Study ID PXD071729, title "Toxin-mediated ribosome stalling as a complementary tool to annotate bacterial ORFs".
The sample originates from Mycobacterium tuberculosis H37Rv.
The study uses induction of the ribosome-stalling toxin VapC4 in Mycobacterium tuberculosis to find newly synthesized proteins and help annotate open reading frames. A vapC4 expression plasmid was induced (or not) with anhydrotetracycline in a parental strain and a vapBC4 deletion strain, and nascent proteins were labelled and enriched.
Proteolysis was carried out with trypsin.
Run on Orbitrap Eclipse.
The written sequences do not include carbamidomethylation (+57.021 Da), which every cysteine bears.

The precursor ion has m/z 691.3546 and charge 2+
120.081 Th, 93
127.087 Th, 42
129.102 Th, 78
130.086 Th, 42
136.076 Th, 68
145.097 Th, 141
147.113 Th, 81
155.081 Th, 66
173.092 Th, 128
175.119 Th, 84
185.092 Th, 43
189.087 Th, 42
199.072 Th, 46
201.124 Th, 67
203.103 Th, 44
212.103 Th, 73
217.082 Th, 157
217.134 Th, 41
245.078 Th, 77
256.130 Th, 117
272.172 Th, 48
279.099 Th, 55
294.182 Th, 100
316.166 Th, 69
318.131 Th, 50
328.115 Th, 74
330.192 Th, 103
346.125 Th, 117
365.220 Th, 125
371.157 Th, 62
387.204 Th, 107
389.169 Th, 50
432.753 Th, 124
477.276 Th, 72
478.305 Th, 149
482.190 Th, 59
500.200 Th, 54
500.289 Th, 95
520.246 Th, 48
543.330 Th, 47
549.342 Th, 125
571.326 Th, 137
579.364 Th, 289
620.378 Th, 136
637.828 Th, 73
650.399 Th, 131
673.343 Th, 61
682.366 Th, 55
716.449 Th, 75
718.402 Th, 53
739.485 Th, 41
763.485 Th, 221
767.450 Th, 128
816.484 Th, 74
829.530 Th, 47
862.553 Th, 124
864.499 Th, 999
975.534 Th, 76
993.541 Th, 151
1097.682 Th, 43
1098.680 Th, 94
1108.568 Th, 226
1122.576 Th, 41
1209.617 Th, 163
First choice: ATTDEPFAALAFK
Probability correct: 99%
PTMs: none | Chemical formula: C64H96N14O20 | Calculated mass: 1380.6925 Da | Precursor error: +1.5 ppm | Cleavages seen: 11 of 12 | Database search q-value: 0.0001 | Observed mass: 1380.695 Da | Order not fixed by the main ion series: A1-T2
Interpreted peaks: imm. F 120.081, y1-18 129.102, y1-17 130.086, a2 145.097, y1 147.113, b2-18 155.081, b2 173.092, int TT-18 185.092, int TD-28 189.087, int TD-18 199.072, int TT 203.103, int TD 217.082, int DE 245.078, b3-18 256.130, y2 294.182, int PFA 316.166, int TTD 318.131, int TDE-18 328.115, int TDE 346.125, y3 365.220, b4-18 371.157, int PFAA 387.204, b4 389.169, y8^2+ 432.753, y4 478.305, b5-18 500.200, int PFAAL 500.289, y5 549.342, int PFAALA 571.326, y6 620.378, y7 767.450, y8 864.499, y9-18 975.534, y9 993.541, y10 1108.568, y11 1209.617